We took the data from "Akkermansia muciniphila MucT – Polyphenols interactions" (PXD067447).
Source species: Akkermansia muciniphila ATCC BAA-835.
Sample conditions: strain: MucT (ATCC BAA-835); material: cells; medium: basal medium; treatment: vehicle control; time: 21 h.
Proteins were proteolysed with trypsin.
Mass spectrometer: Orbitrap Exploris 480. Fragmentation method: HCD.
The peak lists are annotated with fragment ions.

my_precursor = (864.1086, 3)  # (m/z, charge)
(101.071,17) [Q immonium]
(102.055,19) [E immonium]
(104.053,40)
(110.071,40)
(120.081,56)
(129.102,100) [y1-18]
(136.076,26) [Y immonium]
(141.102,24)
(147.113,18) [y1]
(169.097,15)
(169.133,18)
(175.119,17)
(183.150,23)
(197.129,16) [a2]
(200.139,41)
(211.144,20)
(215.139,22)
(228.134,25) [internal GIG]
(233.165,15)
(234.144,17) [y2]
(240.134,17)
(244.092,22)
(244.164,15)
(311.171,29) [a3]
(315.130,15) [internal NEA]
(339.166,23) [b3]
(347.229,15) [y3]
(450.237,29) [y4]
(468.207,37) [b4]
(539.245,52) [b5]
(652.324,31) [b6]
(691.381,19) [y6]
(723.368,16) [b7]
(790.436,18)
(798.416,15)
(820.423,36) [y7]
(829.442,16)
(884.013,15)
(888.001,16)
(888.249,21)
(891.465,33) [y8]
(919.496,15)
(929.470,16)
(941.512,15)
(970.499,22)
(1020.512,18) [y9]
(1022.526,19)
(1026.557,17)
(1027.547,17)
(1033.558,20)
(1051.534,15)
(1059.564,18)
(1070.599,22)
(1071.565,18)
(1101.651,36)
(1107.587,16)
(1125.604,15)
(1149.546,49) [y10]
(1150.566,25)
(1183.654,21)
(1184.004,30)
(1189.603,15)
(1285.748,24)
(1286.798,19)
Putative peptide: [-17.0265]-QINEALAKYGIGSIEEAEQLCLSK [very strong]
Modified residues: cyclisation to pyroglutamate on the N-terminus | Formula: C113H184N28O39S | Intensity explained: 41% | Cleavages seen: 14 of 23 | Protein's organism: Akkermansia muciniphila | Measured neutral mass: 2589.304 Da | Order taken from the database: Q1-N3, K8-I14, Q19-L20